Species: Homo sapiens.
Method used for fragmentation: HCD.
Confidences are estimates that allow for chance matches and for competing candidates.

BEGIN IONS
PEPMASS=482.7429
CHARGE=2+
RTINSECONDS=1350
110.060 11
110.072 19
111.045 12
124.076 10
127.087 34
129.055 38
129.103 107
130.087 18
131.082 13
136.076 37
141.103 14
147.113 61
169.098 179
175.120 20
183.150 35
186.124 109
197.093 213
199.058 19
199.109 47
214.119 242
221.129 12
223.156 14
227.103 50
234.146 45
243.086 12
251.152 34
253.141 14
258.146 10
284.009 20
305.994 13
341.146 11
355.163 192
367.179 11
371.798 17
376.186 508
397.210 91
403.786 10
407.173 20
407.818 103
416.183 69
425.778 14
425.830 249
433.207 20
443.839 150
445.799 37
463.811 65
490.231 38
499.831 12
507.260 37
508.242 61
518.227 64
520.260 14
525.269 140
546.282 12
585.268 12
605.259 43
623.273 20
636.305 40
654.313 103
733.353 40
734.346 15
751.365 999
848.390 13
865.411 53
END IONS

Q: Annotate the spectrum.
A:
- 147.11: y1
- 234.15: y2
- 397.21: y3
- 525.27: y4
- 654.31: y5
- 751.37: y6
- 376.19: y6(2+)
- 865.41: y7
- 433.21: y7(2+)
- 214.12: b2
- 129.10: y1-H2O
- 130.09: y1-NH3
- 507.26: y4-H2O
- 508.24: y4-NH3
- 636.31: y5-H2O
- 733.35: y6-H2O
- 367.18: y6-H2O(2+)
- 197.09: b2-NH3
- 186.12: a2
- 199.11: internal-PE-CO
- 227.10: internal-PE
- 341.15: internal-NPE
- 355.16: internal-PEQ
- 518.23: internal-PEQY
- 605.26: internal-PEQYS
- 136.08: immonium Y

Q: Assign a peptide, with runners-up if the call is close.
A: VNPEQYSK
Reliability: 0.99

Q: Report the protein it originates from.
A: Phosphatidylinositol 5-phosphate 4-kinase type-2 alpha (PIP4K2A, P48426), residues 388 to 395; the same sequence is also encoded elsewhere (other genes: 1).

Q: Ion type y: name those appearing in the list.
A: y1, y2, y3, y4, y5, y6 and y7.

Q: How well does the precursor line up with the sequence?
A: The calculated value is m/z 482.7404, and the resulting error is +5.3 ppm.

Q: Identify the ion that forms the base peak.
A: The ion y6 gives the peak at m/z 751.365; it corresponds to the last 6 residues (PEQYSK), charge 1+.